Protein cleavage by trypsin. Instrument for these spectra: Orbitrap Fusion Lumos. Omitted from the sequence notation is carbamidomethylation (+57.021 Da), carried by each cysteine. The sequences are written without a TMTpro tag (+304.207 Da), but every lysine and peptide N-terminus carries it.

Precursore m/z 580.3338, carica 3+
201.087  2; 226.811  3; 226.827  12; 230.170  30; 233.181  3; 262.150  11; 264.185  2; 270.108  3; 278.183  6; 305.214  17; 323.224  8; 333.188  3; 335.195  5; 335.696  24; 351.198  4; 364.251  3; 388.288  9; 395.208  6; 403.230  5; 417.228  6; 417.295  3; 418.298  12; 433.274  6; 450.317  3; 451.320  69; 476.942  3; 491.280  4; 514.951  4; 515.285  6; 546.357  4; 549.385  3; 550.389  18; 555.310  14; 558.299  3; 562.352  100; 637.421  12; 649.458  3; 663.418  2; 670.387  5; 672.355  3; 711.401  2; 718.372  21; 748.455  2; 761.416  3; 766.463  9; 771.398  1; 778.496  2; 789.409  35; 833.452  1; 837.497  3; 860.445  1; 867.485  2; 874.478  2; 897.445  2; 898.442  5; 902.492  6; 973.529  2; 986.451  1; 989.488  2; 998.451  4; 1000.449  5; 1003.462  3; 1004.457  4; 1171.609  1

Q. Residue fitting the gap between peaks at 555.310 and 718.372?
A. The spacing comes out at 163.062. That corresponds to tyrosine (Y), residue mass 163.063.

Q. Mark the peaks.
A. 305.21 intact tag | 364.25 a1 | 451.32 y1 | 550.39 y2 | 555.31 b2 | 637.42 y3 | 718.37 b3 | 748.46 y4-H2O | 761.42 a4 | 766.46 y4 | 771.40 b4-H2O | 789.41 b4 | 837.50 y5 | 902.49 b5 | 973.53 b6

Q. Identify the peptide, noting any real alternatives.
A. SYYALAESVK
Match probability: 99%
Looks chimeric with: LHDYYKDEVVK (4+), giving 649.46 y3 | 670.39 b3 | 778.50 y4 | 833.45 b4